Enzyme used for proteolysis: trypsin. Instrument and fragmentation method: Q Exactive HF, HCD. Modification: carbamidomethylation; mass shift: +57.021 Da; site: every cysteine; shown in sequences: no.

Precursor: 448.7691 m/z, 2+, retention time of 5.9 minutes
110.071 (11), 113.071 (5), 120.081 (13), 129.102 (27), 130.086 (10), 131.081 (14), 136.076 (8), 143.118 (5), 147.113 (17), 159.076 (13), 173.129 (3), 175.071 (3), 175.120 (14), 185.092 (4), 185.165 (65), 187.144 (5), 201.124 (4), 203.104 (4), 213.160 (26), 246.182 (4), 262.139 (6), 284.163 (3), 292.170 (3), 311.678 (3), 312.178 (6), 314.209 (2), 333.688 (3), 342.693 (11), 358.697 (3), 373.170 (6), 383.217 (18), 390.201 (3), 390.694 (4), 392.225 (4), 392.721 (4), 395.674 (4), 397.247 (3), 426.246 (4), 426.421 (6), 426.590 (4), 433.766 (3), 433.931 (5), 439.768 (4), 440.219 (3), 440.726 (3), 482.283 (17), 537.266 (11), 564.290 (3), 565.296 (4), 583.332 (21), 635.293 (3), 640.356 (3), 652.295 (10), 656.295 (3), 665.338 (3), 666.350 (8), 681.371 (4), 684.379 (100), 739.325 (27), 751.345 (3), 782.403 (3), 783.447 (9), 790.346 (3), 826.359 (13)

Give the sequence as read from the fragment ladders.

In neutral form, the 2+ precursor at m/z 448.7691 has a mass of 895.524 Da.

y ladder, starting at 19.018 for water plus a proton, read from the C-terminus:
y1 175.120: +156.102 = R
y2 312.178: +137.058 = H
y3 383.217: +71.039 = A
y4 482.283: +99.066 = V
y5 583.332: +101.049 = T
y6 684.379: +101.047 = T
y7 783.447: +99.068 = V
MH+ exceeds the last y ion by 113.08, corresponding to L/I

b-ion series, N-terminus onward, starting at 1.007 (a proton):
b2 213.160: +212.153 = a gap that could be L/I + V
b3 314.209: +101.049 = T

Match = LVTTVAHR, mass (calc.) = 895.524 Da. Caveat: nothing in these steps tells L from I.

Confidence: high
Ion assignments:
110.07: Imm-H
173.13: VT-CO internal
175.12: y1
185.09: TT-H2O internal
185.17: a2
201.12: VT internal
203.10: TT internal
213.16: b2
292.17: y5++
312.18: y2
314.21: b3
333.69: y6-H2O++
342.69: y6++
383.22: y3
392.23: y7++
397.25: b4-H2O
439.77: precursor-H2O++
482.28: y4
583.33: y5
684.38: y6
783.45: y7
Probable co-eluting peptide: ASSDFQDK, charge 2, m/z 449.20; its peaks: y1 147.11, b2 159.08, y2 262.14, y3 390.20, y4 537.27, y5 652.30, y6 739.33, y7 826.36